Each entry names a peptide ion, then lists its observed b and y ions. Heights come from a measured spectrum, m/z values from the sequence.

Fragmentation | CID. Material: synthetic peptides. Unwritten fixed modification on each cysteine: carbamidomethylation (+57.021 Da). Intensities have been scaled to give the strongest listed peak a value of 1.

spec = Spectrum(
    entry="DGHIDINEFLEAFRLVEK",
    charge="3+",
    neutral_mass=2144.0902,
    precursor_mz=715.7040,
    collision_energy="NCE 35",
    peak_list={276.155: (0.02, "y2"), 310.115: (0.22, "b3"), 322.708: (0.01, "y5^2+"), 326.158: (0.01, "b6^2+"), 375.224: (0.01, "y3"), 383.180: (0.01, "b7^2+"), 396.242: (0.01, "y6^2+"), 423.199: (0.09, "b4"), 431.761: (0.03, "y7^2+"), 447.701: (0.02, "b8^2+"), 488.308: (0.03, "y4"), 496.282: (0.02, "y8^2+"), 521.235: (0.02, "b9^2+"), 538.226: (0.06, "b5"), 577.777: (0.02, "b10^2+"), 626.358: (0.08, "y10^2+"), 642.299: (0.01, "b11^2+"), 644.409: (0.03, "y5"), 651.310: (0.05, "b6"), 677.817: (0.25, "b12^2+"), 690.880: (0.03, "y11^2+"), 747.901: (0.11, "y12^2+"), 751.352: (0.01, "b13^2+"), 765.353: (0.02, "b7"), 791.477: (0.05, "y6"), 804.443: (0.19, "y13^2+"), 829.402: (0.04, "b14^2+"), 861.957: (1.00, "y14^2+"), 862.515: (1.00, "y7"), 885.944: (0.11, "b15^2+"), 894.395: (0.07, "b8"), 918.499: (0.97, "y15^2+"), 935.478: (0.06, "b16^2+"), 987.028: (0.01, "y16^2+"), 991.557: (0.11, "y8"), 1000.000: (0.18, "b17^2+"), 1015.539: (0.01, "y17^2+"), 1041.464: (0.06, "b9"), 1104.641: (0.03, "y9"), 1154.548: (0.02, "b10"), 1251.710: (0.01, "y10"), 1283.590: (0.02, "b11"), 1354.627: (0.01, "b12"), 1494.795: (0.01, "y12"), 1501.696: (0.01, "b13")}
)

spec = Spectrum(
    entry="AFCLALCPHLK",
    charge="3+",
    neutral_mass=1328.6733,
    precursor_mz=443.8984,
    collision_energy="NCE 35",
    peak_list={147.113: (0.01, "y1"), 199.132: (0.01, "y3^2+"), 219.113: (0.09, "b2"), 247.658: (0.01, "y4^2+"), 260.197: (0.01, "y2"), 327.673: (0.02, "y5^2+"), 379.143: (0.07, "b3"), 384.215: (0.04, "y6^2+"), 397.256: (0.01, "y3"), 419.734: (0.09, "y7^2+"), 476.276: (0.14, "y8^2+"), 492.228: (0.01, "b4"), 494.309: (0.08, "y4"), 535.749: (0.01, "b9^2+"), 556.291: (1.00, "y9^2+"), 563.265: (0.02, "b5"), 592.291: (0.01, "b10^2+"), 629.825: (0.06, "y10^2+"), 654.339: (0.03, "y5"), 676.349: (0.02, "b6"), 767.423: (0.02, "y6"), 836.379: (0.01, "b7"), 838.460: (0.03, "y7"), 951.544: (0.01, "y8")}
)

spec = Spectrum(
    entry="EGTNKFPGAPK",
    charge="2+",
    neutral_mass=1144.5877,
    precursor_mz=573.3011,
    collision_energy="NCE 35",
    peak_list={187.071: (0.01, "b2"), 235.142: (0.01, "y5^2+"), 244.166: (0.52, "y2"), 288.119: (0.02, "b3"), 315.203: (0.06, "y3"), 339.166: (0.10, "b6^2+"), 372.224: (0.13, "y4"), 387.693: (0.04, "b7^2+"), 402.162: (0.05, "b4"), 416.203: (0.03, "b8^2+"), 429.745: (0.13, "y8^2+"), 451.722: (0.13, "b9^2+"), 469.277: (1.00, "y5"), 480.269: (0.33, "y9^2+"), 500.248: (0.11, "b10^2+"), 508.780: (0.57, "y10^2+"), 530.257: (0.11, "b5"), 616.345: (0.73, "y6"), 677.325: (0.19, "b6"), 744.440: (0.28, "y7"), 774.378: (0.07, "b7"), 831.400: (0.03, "b8"), 858.483: (0.11, "y8"), 902.437: (0.49, "b9"), 959.531: (0.02, "y9"), 999.489: (0.09, "b10"), 1016.552: (0.13, "y10")}
)

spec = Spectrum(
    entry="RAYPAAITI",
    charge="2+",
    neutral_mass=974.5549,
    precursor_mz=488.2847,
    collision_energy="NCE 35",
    peak_list={228.146: (1.00, "b2"), 233.150: (0.17, "y2"), 280.153: (0.04, "b5^2+"), 346.234: (0.03, "y3"), 372.214: (0.06, "b7^2+"), 391.209: (0.02, "b3"), 417.271: (0.04, "y4"), 422.737: (0.67, "b8^2+"), 488.262: (0.01, "b4"), 488.308: (0.01, "y5"), 559.299: (0.02, "b5"), 585.361: (0.06, "y6"), 630.336: (0.04, "b6"), 743.420: (0.29, "b7"), 748.424: (0.01, "y7"), 819.461: (0.01, "y8"), 844.468: (0.24, "b8")}
)

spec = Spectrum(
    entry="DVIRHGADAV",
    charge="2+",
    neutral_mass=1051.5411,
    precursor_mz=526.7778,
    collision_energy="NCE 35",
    peak_list={189.123: (0.01, "y2"), 215.103: (0.04, "b2"), 285.138: (0.01, "y6^2+"), 304.150: (0.01, "y3"), 311.177: (0.01, "b5^2+"), 328.187: (0.01, "b3"), 339.688: (0.03, "b6^2+"), 363.188: (0.01, "y7^2+"), 375.187: (0.08, "y4"), 375.206: (0.08, "b7^2+"), 419.730: (0.10, "y8^2+"), 432.720: (1.00, "b8^2+"), 468.238: (0.76, "b9^2+"), 469.264: (0.10, "y9^2+"), 484.288: (0.09, "b4"), 569.268: (0.06, "y6"), 621.347: (0.08, "b5"), 678.368: (0.03, "b6"), 725.369: (0.07, "y7"), 749.405: (0.06, "b7"), 838.453: (0.06, "y8"), 864.432: (0.04, "b8"), 935.469: (0.02, "b9"), 937.521: (0.01, "y9")}
)

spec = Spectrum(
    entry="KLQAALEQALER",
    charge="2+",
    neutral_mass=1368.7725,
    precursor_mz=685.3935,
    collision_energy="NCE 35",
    peak_list={242.186: (0.13, "b2"), 304.162: (0.09, "y2"), 313.205: (0.10, "b6^2+"), 370.245: (0.08, "b3"), 373.196: (0.03, "y6^2+"), 377.727: (0.01, "b7^2+"), 417.246: (0.13, "y3"), 429.738: (0.01, "y7^2+"), 441.282: (0.12, "b4"), 441.756: (0.12, "b8^2+"), 465.256: (0.02, "y8^2+"), 477.274: (0.03, "b9^2+"), 488.283: (0.21, "y4"), 500.775: (0.01, "y9^2+"), 512.319: (0.21, "b5"), 564.804: (0.03, "y10^2+"), 598.338: (0.07, "b11^2+"), 616.341: (0.49, "y5"), 625.403: (0.23, "b6"), 745.384: (0.75, "y6"), 754.446: (0.19, "b7"), 858.468: (0.84, "y7"), 882.504: (0.08, "b8"), 929.505: (0.88, "y8"), 953.541: (0.09, "b9"), 1000.542: (1.00, "y9"), 1066.625: (0.09, "b10"), 1128.601: (0.74, "y10"), 1195.668: (0.12, "b11"), 1241.685: (0.43, "y11")}
)

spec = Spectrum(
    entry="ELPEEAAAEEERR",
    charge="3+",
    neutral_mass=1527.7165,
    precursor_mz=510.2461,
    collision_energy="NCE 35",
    peak_list={166.114: (0.01, "y2^2+"), 175.119: (0.01, "y1"), 230.635: (0.01, "y3^2+"), 243.134: (0.07, "b2"), 295.156: (0.01, "y4^2+"), 331.220: (0.01, "y2"), 340.187: (0.01, "b3"), 359.678: (0.01, "y5^2+"), 395.196: (0.06, "y6^2+"), 460.263: (0.01, "y3"), 466.233: (0.17, "y8^2+"), 469.229: (0.01, "b4"), 530.755: (0.10, "y9^2+"), 589.305: (0.01, "y4"), 595.276: (0.10, "y10^2+"), 643.802: (1.00, "y11^2+"), 669.309: (0.01, "b6"), 700.344: (0.01, "y12^2+"), 718.348: (0.01, "y5"), 740.346: (0.01, "b7"), 789.385: (0.01, "y6"), 811.383: (0.01, "b8"), 1198.511: (0.01, "b11")}
)

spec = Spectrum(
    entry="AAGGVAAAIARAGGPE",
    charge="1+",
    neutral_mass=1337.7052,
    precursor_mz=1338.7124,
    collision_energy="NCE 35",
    peak_list={427.230: (0.08, "b6"), 430.193: (0.02, "y5"), 498.267: (0.16, "b7"), 569.304: (0.36, "b8"), 586.294: (0.10, "y6"), 657.331: (0.13, "y7"), 682.388: (0.22, "b9"), 753.425: (0.13, "b10"), 770.416: (0.12, "y8"), 841.453: (0.20, "y9"), 909.526: (1.00, "b11"), 912.490: (0.29, "y10"), 980.564: (0.21, "b12"), 983.527: (0.19, "y11"), 1037.585: (0.30, "b13"), 1082.595: (0.20, "y12"), 1094.607: (0.61, "b14"), 1139.617: (0.29, "y13"), 1191.659: (0.56, "b15"), 1196.638: (0.74, "y14"), 1267.675: (0.11, "y15")}
)

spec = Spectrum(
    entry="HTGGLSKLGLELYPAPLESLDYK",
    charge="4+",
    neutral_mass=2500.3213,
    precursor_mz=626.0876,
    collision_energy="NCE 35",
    peak_list={213.105: (0.01, "y3^2+"), 239.114: (0.01, "b2"), 265.489: (0.01, "b8^3+"), 277.140: (0.01, "b6^2+"), 284.496: (0.01, "b9^3+"), 296.135: (0.01, "b3"), 310.176: (0.05, "y2"), 313.163: (0.01, "y5^2+"), 322.191: (0.01, "b10^3+"), 341.188: (0.01, "b7^2+"), 353.157: (0.01, "b4"), 365.205: (0.01, "b11^3+"), 397.730: (0.01, "b8^2+"), 402.900: (0.01, "b12^3+"), 425.203: (0.02, "y3"), 426.240: (0.01, "b9^2+"), 434.227: (0.01, "y7^2+"), 457.254: (0.09, "b13^3+"), 466.241: (0.01, "b5"), 482.753: (0.52, "y8^2+"), 482.782: (0.52, "b10^2+"), 489.605: (0.14, "b14^3+"), 513.284: (0.13, "b15^3+"), 518.271: (0.01, "y9^2+"), 538.287: (0.03, "y4"), 545.635: (0.11, "b16^3+"), 547.304: (0.04, "b11^2+"), 553.273: (0.02, "b6"), 566.798: (0.37, "y10^2+"), 583.330: (0.07, "b17^3+"), 603.846: (0.26, "b12^2+"), 626.344: (0.01, "b18^3+"), 648.330: (0.03, "y11^2+"), 650.359: (0.01, "y17^3+"), 655.354: (0.06, "b19^3+"), 681.368: (0.01, "b7"), 685.377: (0.59, "b13^2+"), 693.049: (0.01, "b20^3+"), 704.872: (0.01, "y12^2+"), 731.391: (0.01, "b21^3+"), 733.904: (0.01, "b14^2+"), 754.362: (0.10, "y6"), 769.393: (1.00, "y13^2+"), 769.422: (1.00, "b15^2+"), 788.761: (0.01, "y22^3+"), 794.452: (0.01, "b8"), 825.935: (0.03, "y14^2+"), 851.473: (0.01, "b9"), 854.446: (0.01, "y15^2+"), 867.446: (0.04, "y7"), 874.491: (0.03, "b17^2+"), 939.012: (0.01, "b18^2+"), 964.499: (0.23, "y8"), 964.557: (0.23, "b10"), 975.035: (0.01, "y17^2+"), 982.528: (0.01, "b19^2+"), 1018.551: (0.01, "y18^2+"), 1035.536: (0.01, "y9"), 1075.093: (0.01, "y19^2+"), 1093.600: (0.01, "b11"), 1132.115: (0.01, "y21^2+"), 1132.589: (0.05, "y10"), 1182.639: (0.01, "y22^2+"), 1206.684: (0.01, "b12"), 1295.652: (0.01, "y11"), 1369.747: (0.01, "b13")}
)

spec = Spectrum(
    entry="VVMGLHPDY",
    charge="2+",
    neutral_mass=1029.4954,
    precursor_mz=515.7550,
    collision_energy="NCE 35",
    peak_list={182.081: (0.02, "y1"), 199.144: (0.25, "b2"), 266.114: (0.01, "y4^2+"), 297.108: (0.01, "y2"), 319.178: (0.01, "b6^2+"), 330.185: (0.04, "b3"), 351.166: (0.01, "y6^2+"), 387.206: (0.02, "b4"), 394.161: (0.07, "y3"), 416.687: (0.13, "y7^2+"), 425.218: (0.02, "b8^2+"), 466.221: (0.01, "y8^2+"), 500.290: (0.05, "b5"), 531.220: (0.05, "y4"), 637.349: (0.06, "b6"), 644.304: (0.03, "y5"), 701.325: (0.21, "y6"), 734.402: (0.01, "b7"), 832.366: (1.00, "y7"), 849.429: (0.03, "b8"), 931.434: (0.03, "y8")}
)

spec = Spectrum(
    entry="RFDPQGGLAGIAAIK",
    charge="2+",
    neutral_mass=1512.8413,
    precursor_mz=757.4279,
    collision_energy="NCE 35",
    peak_list={260.197: (0.03, "y2"), 304.177: (0.03, "b2"), 322.211: (0.01, "y7^2+"), 331.234: (0.04, "y3"), 379.683: (0.01, "b7^2+"), 402.271: (0.11, "y4"), 407.263: (0.01, "y9^2+"), 419.204: (0.75, "b3"), 436.225: (0.02, "b8^2+"), 471.743: (0.03, "b9^2+"), 499.803: (0.01, "y11^2+"), 500.254: (0.12, "b10^2+"), 515.355: (0.01, "y5"), 516.257: (0.01, "b4"), 548.330: (0.03, "y12^2+"), 556.796: (0.17, "b11^2+"), 572.377: (0.04, "y6"), 592.315: (0.28, "b12^2+"), 627.833: (0.19, "b13^2+"), 643.414: (0.04, "y7"), 644.315: (0.04, "b5"), 679.377: (0.01, "y14^2+"), 684.375: (0.05, "b14^2+"), 701.337: (0.02, "b6"), 758.358: (0.01, "b7"), 813.519: (0.02, "y9"), 870.541: (0.03, "y10"), 871.442: (0.07, "b8"), 942.479: (0.10, "b9"), 998.599: (0.01, "y11"), 999.501: (0.18, "b10"), 1095.652: (1.00, "y12"), 1112.585: (0.11, "b11"), 1183.622: (0.09, "b12"), 1210.679: (0.02, "y13"), 1254.659: (0.27, "b13"), 1357.747: (0.01, "y14"), 1367.743: (0.15, "b14")}
)

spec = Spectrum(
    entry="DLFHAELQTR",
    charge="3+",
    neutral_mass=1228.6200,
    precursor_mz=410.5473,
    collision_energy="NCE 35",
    peak_list={175.119: (0.01, "y1"), 229.118: (0.11, "b2"), 257.126: (0.01, "b4^2+"), 259.158: (0.02, "y4^2+"), 276.167: (0.03, "y2"), 357.166: (0.03, "b6^2+"), 359.198: (0.01, "y6^2+"), 376.187: (0.01, "b3"), 404.225: (0.11, "y3"), 413.708: (0.01, "b7^2+"), 427.728: (0.02, "y7^2+"), 477.738: (0.03, "b8^2+"), 501.262: (1.00, "y8^2+"), 513.246: (0.01, "b4"), 517.309: (0.02, "y4"), 557.804: (0.01, "y9^2+"), 584.283: (0.01, "b5"), 646.352: (0.01, "y5"), 713.325: (0.02, "b6"), 717.389: (0.01, "y6"), 826.409: (0.01, "b7")}
)

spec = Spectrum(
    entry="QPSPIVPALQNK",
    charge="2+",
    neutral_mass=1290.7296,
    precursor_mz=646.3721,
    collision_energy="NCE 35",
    peak_list={226.119: (0.01, "b2"), 261.156: (0.02, "y2"), 313.151: (0.01, "b3"), 335.698: (0.01, "y6^2+"), 385.232: (0.01, "y7^2+"), 389.214: (0.02, "y3"), 410.203: (0.01, "b4"), 490.300: (0.07, "y9^2+"), 502.298: (0.02, "y4"), 523.287: (0.01, "b5"), 533.816: (0.11, "y10^2+"), 573.336: (0.01, "y5"), 582.343: (0.01, "y11^2+"), 622.356: (0.01, "b6"), 670.388: (1.00, "y6"), 719.409: (0.01, "b7"), 769.457: (0.21, "y7"), 790.446: (0.01, "b8"), 882.541: (0.01, "y8"), 903.530: (0.01, "b9"), 979.594: (0.03, "y9"), 1031.588: (0.01, "b10"), 1066.625: (0.03, "y10"), 1145.631: (0.01, "b11"), 1163.678: (0.01, "y11")}
)